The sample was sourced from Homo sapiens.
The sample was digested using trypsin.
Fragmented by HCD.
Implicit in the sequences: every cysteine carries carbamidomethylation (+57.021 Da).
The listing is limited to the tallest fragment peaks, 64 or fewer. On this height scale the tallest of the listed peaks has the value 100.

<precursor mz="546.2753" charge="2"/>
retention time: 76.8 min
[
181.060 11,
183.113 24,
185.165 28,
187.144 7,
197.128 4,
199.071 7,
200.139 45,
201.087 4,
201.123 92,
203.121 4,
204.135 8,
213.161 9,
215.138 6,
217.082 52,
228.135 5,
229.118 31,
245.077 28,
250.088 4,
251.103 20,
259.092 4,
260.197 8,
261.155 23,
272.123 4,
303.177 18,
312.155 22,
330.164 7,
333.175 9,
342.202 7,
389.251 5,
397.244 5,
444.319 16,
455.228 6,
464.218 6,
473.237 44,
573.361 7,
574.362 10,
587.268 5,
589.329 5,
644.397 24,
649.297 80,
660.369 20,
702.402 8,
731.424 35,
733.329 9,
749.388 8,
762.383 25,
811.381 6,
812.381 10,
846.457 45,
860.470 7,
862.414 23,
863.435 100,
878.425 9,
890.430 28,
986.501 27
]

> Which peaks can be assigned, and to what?
m/z 204.14: y2 +GK
m/z 333.18: y3 +Q[Deamidated]
m/z 464.22: y4 +M
m/z 649.30: y6 +GQ
m/z 762.38: y7 +I
m/z 863.44: y8 +T
m/z 229.12: b2 +DL
m/z 330.16: b3 +T
m/z 312.16: b3-H2O
m/z 201.12: a2

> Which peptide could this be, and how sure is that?
* DLTIGQMQ[Deamidated]GK [98%]

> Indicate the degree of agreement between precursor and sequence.
m/z (calc) = 546.2737; error = +2.9 ppm.

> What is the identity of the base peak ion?
mz=863.435; ion=y8; description=the last 8 residues (TIGQMQGK), charge 1+

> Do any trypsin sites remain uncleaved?
Missed sites: 0.

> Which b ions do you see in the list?
b2 and b3.